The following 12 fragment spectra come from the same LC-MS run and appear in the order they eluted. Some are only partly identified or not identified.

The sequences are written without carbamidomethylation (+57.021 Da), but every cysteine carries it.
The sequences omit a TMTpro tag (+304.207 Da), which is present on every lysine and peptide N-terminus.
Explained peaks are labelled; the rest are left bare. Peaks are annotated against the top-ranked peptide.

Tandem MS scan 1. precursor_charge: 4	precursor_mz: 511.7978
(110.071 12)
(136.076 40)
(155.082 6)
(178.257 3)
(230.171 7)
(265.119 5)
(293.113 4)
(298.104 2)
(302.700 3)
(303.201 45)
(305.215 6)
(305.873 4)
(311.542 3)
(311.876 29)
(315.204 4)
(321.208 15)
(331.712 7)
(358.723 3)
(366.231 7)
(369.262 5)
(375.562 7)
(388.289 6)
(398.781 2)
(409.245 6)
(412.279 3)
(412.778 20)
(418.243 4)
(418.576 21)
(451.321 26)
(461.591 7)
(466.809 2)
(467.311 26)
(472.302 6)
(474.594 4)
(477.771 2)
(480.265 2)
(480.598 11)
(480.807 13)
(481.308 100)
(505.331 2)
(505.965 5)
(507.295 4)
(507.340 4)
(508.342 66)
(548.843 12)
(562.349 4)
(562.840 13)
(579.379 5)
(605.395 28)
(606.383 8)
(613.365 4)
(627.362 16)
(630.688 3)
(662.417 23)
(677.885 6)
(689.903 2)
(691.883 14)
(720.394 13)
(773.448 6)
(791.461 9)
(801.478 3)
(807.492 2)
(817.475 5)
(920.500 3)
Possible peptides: not identified

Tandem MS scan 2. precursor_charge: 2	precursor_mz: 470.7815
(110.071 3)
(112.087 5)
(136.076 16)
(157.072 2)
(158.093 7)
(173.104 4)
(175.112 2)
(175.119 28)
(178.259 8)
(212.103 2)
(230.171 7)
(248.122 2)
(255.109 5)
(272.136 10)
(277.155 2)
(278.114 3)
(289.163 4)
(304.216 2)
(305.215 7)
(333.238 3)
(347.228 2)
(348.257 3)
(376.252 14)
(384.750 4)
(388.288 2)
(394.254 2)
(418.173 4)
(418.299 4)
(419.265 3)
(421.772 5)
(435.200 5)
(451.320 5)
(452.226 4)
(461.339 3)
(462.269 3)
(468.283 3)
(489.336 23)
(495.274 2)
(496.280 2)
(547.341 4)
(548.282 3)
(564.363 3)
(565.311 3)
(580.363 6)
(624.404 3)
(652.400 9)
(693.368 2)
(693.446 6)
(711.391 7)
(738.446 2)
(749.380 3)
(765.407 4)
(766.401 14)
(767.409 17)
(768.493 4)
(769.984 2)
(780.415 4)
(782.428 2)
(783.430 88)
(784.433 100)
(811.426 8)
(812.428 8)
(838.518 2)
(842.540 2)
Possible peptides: no reliable match

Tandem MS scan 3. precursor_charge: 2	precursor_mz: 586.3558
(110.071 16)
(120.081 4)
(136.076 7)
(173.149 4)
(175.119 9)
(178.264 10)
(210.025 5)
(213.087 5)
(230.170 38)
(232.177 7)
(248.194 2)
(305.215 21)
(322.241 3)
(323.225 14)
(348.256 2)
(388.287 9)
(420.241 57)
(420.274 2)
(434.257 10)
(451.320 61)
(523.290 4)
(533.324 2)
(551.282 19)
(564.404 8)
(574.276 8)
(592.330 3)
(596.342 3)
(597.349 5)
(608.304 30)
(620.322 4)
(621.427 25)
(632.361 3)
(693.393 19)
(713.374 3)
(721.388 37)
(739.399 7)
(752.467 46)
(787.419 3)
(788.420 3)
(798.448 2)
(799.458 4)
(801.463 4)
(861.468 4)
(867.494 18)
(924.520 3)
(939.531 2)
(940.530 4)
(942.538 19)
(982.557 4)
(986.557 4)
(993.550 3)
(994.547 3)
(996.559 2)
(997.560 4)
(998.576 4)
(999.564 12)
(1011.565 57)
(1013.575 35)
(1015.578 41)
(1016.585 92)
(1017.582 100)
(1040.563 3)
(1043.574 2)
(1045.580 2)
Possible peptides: unidentified

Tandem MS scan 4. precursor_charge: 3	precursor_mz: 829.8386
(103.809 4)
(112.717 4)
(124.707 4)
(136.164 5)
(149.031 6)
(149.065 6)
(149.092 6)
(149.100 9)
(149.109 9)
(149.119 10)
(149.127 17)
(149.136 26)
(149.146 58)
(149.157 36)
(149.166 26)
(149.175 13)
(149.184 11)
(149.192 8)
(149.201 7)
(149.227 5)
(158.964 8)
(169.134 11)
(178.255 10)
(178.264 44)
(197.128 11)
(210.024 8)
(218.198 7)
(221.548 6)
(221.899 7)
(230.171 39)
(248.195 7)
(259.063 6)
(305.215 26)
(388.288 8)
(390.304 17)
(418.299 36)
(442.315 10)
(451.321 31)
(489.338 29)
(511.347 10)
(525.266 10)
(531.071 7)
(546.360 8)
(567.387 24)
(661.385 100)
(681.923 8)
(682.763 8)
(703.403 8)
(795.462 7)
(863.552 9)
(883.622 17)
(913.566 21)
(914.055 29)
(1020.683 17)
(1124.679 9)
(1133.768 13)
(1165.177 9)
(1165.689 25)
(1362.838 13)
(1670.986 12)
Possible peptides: none found
Some peaks fit a peptide that may have been co-isolated: LAGDPAPVVNDIHKK, charge 3, m/z 829.51; its peaks: y(1) (451.321), b(2) (489.338), b(3) (546.360), b(4) (661.385), y(2) (883.622), y(3) (1020.683), y(4) (1133.768), y(6) (1362.838)

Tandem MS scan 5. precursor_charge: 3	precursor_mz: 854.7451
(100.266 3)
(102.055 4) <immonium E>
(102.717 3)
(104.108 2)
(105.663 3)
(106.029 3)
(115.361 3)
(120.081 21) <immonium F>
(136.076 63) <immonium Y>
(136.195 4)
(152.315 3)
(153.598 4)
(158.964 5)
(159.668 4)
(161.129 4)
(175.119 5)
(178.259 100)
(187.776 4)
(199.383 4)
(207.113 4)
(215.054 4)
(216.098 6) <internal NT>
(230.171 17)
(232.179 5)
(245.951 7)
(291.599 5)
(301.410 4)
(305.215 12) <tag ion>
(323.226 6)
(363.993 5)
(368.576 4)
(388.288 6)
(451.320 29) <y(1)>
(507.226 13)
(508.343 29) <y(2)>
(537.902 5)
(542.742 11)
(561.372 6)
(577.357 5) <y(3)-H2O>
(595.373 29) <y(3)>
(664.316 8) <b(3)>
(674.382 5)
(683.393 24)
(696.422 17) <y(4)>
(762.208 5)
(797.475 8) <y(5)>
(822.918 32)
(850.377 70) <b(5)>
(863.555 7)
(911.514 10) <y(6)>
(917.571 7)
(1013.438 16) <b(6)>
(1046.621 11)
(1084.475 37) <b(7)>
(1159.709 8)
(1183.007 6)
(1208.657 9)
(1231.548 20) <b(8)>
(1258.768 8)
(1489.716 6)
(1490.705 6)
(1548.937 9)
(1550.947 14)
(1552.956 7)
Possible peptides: {"DDEGEYAFYAGENTTSGK": "99%"}
Precursor mass error: +3.1 ppm
Protein: Titin (Ttn, A2ASS6)
Protein positions: 2603-2620
Organism: Mus musculus
Order taken from the database: D1-E3, G4-E5, Y9-E12

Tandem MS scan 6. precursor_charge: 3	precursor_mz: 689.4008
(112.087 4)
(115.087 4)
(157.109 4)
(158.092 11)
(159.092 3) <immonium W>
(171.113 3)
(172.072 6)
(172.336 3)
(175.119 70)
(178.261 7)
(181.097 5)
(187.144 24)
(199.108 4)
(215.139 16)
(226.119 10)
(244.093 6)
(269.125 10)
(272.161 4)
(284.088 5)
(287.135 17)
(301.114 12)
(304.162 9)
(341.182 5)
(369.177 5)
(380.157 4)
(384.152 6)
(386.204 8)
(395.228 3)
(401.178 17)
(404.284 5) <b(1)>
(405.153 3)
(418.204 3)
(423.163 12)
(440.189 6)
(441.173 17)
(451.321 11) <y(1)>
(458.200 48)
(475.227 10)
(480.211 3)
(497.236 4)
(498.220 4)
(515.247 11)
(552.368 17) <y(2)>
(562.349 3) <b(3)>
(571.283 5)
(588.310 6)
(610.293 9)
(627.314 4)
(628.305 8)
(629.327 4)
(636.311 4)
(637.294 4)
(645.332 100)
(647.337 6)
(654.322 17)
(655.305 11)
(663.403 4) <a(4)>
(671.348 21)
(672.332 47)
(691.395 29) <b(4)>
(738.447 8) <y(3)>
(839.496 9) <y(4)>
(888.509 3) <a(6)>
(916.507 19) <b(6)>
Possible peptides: {"VTGEPQPTITWTK": "90%"}
Precursor mass error: +4.9 ppm
Protein: Titin (Ttn, A2ASS6)
Protein positions: 34664-34676
Organism: Mus musculus
Order taken from the database: T2-G3, P5-Q6, P7-I9

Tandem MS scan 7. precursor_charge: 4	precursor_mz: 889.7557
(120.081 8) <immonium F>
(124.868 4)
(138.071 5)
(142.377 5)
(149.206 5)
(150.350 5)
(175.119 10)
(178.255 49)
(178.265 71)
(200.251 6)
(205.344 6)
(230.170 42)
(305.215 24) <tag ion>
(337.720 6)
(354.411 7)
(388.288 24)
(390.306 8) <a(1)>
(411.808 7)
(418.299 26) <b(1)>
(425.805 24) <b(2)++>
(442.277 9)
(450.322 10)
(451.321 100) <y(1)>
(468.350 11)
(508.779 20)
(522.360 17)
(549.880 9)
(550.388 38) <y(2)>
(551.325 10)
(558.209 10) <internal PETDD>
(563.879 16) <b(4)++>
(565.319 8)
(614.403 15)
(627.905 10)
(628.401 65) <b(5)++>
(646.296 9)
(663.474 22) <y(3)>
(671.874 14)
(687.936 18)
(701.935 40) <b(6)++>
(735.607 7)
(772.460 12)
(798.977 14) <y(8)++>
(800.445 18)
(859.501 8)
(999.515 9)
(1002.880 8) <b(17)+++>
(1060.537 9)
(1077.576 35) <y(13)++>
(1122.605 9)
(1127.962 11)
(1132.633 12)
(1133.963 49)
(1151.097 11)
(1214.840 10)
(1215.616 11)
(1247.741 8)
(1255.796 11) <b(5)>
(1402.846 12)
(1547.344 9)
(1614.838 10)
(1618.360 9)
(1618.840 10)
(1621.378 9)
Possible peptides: {"IKIYEFPETDDEEENKLVK": "99%"}
Precursor mass error: +2.0 ppm
Protein: Septin-7 (Septin7, O55131)
Protein positions: 219-237
Organism: Mus musculus
Order taken from the database: I3-Y4, P7-D11, E12-K16

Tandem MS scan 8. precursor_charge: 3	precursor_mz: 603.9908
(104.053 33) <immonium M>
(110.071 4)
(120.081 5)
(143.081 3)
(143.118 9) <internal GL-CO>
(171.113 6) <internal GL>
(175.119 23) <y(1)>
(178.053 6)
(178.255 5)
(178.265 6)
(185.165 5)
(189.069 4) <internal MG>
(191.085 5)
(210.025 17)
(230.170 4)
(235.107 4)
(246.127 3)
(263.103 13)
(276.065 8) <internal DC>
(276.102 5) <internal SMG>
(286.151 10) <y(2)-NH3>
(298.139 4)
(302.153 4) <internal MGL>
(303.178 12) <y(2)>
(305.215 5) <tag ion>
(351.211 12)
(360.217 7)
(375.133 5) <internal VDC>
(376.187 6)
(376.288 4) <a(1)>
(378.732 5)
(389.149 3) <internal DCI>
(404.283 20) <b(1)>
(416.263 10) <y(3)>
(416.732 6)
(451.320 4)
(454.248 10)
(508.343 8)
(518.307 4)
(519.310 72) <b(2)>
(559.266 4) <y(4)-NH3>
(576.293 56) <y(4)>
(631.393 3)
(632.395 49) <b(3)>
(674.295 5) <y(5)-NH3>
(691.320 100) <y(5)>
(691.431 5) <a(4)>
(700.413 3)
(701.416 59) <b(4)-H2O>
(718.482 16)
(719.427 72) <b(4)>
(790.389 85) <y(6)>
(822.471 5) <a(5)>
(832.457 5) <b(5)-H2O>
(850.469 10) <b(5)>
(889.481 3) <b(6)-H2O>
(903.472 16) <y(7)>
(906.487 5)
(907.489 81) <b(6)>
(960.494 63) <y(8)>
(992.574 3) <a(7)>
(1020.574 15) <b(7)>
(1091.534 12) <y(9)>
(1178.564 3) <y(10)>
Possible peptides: {"VDISMGLVDCIQR": "99%"}
Precursor mass error: +3.1 ppm
Protein: Carnitine O-palmitoyltransferase 1, muscle isoform (Cpt1b, Q924X2)
Protein positions: 77-89
Organism: Mus musculus
Order taken from the database: none

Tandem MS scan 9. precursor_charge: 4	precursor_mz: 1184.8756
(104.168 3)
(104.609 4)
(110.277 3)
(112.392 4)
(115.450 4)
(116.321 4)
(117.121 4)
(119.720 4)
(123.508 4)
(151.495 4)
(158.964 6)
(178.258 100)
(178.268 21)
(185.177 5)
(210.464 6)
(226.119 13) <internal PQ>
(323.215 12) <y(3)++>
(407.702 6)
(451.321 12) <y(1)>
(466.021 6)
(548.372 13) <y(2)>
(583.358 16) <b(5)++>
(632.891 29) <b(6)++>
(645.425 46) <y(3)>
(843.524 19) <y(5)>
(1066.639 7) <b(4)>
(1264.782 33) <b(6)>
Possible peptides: {"KAEEVVPPAM(ox)YQFSQYVCQQTGLEM(ox)PQLPTPPK": "60%"}

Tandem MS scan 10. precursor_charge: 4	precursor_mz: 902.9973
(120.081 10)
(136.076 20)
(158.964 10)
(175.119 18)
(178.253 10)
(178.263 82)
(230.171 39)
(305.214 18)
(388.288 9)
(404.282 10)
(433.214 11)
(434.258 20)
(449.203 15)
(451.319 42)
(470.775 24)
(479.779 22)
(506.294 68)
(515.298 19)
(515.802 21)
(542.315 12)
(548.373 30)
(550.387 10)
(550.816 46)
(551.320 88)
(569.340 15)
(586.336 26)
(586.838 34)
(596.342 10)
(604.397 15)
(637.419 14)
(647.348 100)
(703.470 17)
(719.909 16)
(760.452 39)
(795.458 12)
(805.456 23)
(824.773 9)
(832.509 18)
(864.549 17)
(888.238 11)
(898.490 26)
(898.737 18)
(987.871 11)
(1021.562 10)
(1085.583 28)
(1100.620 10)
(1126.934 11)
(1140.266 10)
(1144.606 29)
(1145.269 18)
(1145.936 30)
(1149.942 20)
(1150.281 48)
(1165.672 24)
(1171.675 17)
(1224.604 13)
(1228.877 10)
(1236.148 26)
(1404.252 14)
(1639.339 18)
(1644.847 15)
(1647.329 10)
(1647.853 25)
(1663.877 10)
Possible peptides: no confident match

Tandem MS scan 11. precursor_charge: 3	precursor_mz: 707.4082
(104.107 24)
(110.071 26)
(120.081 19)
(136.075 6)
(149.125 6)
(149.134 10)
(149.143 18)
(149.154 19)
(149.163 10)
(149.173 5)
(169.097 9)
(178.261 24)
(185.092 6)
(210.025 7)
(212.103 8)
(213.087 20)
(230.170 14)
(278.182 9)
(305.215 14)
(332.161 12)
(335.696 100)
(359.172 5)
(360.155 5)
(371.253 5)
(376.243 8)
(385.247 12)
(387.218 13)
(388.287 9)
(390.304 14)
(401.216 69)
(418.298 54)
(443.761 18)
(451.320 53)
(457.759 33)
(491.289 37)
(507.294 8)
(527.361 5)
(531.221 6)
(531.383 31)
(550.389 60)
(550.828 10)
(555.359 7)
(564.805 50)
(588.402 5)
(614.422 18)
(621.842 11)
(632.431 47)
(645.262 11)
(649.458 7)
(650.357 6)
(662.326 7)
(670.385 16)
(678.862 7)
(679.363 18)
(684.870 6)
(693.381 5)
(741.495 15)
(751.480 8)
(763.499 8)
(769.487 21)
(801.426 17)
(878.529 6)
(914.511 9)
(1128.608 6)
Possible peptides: no confident match

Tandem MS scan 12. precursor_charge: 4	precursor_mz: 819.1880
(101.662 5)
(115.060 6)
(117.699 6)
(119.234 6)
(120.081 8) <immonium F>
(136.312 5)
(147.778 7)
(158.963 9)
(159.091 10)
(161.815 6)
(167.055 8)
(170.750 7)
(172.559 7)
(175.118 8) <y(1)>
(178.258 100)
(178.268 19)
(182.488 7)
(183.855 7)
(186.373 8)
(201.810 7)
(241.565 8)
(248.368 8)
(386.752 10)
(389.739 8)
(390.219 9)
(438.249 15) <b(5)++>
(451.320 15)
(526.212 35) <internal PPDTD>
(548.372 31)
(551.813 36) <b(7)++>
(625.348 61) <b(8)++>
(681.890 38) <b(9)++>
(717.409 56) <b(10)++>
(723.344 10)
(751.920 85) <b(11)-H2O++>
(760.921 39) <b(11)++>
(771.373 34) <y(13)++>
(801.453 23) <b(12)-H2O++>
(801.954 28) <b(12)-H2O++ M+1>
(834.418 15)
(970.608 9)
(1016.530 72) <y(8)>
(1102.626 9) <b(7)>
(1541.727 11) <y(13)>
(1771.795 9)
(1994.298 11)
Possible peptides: {"LRDADVQFLASVLPPDTDPAFFEHLR": "90%"}
Precursor mass error: +2.3 ppm
Protein: Nicotinate phosphoribosyltransferase (Naprt, Q8CC86)
Protein positions: 72-97
Organism: Mus musculus
Order taken from the database: L1-D5, V6-Q7, V12-L13, P14-D18, P19-L25

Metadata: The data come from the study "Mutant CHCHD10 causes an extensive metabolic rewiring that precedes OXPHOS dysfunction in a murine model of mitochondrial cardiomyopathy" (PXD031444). The sample was sourced from Mus musculus. The sample: material: heart. Digestion: trypsin. Acquisition: HCD on Orbitrap Fusion Lumos.